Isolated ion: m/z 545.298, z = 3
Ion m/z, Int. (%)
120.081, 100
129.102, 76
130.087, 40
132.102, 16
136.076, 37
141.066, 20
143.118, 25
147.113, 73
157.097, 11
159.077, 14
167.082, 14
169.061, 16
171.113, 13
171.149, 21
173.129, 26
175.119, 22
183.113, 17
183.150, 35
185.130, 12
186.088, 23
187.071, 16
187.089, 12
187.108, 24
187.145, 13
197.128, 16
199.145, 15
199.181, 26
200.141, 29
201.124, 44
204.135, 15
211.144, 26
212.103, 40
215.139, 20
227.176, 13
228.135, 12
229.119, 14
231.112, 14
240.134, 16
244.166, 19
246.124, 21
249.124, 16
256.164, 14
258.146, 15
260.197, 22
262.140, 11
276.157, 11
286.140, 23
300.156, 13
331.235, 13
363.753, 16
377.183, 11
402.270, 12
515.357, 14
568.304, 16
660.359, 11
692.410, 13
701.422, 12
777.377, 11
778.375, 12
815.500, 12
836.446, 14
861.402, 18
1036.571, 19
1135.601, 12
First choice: ANGEILSIK(cm)QVFEK, 0.35
Measured neutral mass: 1632.872 Da
Explained peaks: Imm-F = 120.081, y1-H2O = 129.102, y1 = 147.113, y1-NH3 = 130.087, b2 = 186.088, y8 = 1036.571, b2-NH3 = 169.061, y2-H2O = 258.146, y6 = 836.446, internal-GEI = 300.156, y2 = 276.157

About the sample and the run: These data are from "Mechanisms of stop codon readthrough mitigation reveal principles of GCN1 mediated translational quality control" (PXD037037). Organisms in this study: Caenorhabditis elegans and Homo sapiens. Proteins were cut into peptides with trypsin. Note that the data were acquired on Q Exactive HF with HCD fragmentation.